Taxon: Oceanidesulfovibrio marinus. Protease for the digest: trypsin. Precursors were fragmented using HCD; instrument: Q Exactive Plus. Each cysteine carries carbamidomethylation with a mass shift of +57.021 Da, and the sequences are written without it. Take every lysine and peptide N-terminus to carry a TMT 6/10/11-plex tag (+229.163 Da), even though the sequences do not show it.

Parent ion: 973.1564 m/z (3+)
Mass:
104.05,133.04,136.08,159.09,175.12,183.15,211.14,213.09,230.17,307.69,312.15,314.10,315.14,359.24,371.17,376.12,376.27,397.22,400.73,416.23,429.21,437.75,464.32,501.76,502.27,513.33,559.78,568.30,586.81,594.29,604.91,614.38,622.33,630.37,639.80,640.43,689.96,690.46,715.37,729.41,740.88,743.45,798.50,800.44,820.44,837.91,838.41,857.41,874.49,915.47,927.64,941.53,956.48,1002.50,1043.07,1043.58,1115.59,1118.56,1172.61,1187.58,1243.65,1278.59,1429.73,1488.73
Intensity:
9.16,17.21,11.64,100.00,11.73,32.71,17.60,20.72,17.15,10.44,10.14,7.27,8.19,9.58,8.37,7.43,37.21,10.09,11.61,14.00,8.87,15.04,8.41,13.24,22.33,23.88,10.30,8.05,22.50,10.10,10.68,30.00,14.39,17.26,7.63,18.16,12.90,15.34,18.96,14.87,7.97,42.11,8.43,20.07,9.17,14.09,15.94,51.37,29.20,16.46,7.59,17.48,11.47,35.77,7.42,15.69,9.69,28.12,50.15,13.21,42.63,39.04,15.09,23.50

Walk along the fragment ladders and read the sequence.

The precursor has m/z 973.1564 and charge 3+, which gives a neutral mass of 2916.447 Da.

From the C-terminus, the y series, with water plus one proton (19.018) as its origin:
y1 376.27: +357.25 = K(+229.16)
y2 513.33: +137.06 = H
y3 614.38: +101.05 = T
y4 729.41: +115.03 = D
y5 800.44: +71.03 = A
y6 915.47: +115.03 = D
y7 1002.50: +87.03 = S
y8 1115.59: +113.09 = L/I
y9 1172.61: +57.02 = G
y10 1243.65: +71.04 = A
y11 1429.73: +186.08 = W
Remainder from the last y ion to MH+: 1487.72 = an unread stretch

b series from the N-terminal end, starting value H+ (1.007):
b? 416.23: +415.22 = possibly W, or A + D, or E + G, after taking off the terminal +229.16
b? 630.37: +214.14 = possibly L/I + T
b? 743.45: +113.08 = L/I
b? 874.49: +131.04 = M
b? 1118.56: +244.07 = possibly D + E, or M(+15.99) + P
b? 1278.59: +160.03 = C(+57.02)
b? 1488.73: +210.14 = possibly L/I + P

Combined: <gap 415.22><gap 214.14>LM<gap 244.07>C<gap 210.14>WAGLSDADTHK. These steps give only the mass of each gap. Any L could be I.

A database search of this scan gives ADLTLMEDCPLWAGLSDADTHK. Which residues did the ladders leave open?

[TMT6plex]-AD weighs 415.227, for the gap of 415.22.
LT weighs 214.132, for the gap of 214.14.
ED weighs 244.070, for the gap of 244.07.
PL weighs 210.137, for the gap of 210.14.
Whole peptide: calculated 2916.440 Da, measured 2916.447.

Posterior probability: 99%
Labelled peaks:
376.27  y1
513.33  y2
614.38  y3
307.69  y3(2+)
729.41  y4
800.44  y5
400.73  y5(2+)
915.47  y6
1002.50  y7
501.76  y7(2+)
1115.59  y8
1172.61  y9
586.81  y9(2+)
1243.65  y10
622.33  y10(2+)
1429.73  y11
715.37  y11(2+)
820.44  y13(2+)
416.23  b2
630.37  b4
743.45  b5
874.49  b6
1118.56  b8
1278.59  b9
1488.73  b11
183.15  internal-PL-28
211.14  internal-PL
315.14  internal-WAG
371.17  internal-CPL
376.12  internal-MED
397.22  internal-PLW
104.05  M immonium
133.04  C(cam) immonium
159.09  W immonium
230.17  whole tag